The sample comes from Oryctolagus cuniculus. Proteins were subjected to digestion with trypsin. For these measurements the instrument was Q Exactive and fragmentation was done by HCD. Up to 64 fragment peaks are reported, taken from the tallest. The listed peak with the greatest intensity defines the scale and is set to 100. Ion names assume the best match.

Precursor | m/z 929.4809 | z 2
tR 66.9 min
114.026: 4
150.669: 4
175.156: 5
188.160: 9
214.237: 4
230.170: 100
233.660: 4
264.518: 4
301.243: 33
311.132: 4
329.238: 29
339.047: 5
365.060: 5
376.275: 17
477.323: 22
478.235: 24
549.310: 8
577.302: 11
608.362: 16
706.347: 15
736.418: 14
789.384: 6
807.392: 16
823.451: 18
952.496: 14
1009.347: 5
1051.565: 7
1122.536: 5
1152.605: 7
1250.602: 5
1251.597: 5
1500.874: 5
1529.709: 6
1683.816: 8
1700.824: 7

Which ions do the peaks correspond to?
376.275: y1
477.323: y2
608.362: y3
736.418: y5
823.451: y6
952.496: y7
1051.565: y8
1152.605: y9
1529.709: y12
329.238: b1
478.235: b2
577.302: b3
706.347: b4
807.392: b5
1122.536: b8
1250.602: b10
789.384: b5-H2O
301.243: a1
549.310: a3
230.170: cleaved tag
1251.597: b10 iso1

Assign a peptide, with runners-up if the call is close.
{"[TMT6plex]-VC[Methylthio]VETVESGAMTK[TMT6plex]": "99%"}

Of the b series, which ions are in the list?
b1, b2, b3, b4, b5, b8 and b10.

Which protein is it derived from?
Isocitrate dehydrogenase [NADP] (IDH2, A0A5F9DQ55), residues 419 to 431.

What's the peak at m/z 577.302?
That's b3 at m/z 577.302, in other words the first 3 residues (VCV), charge 1+.

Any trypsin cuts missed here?
Missed sites: 0.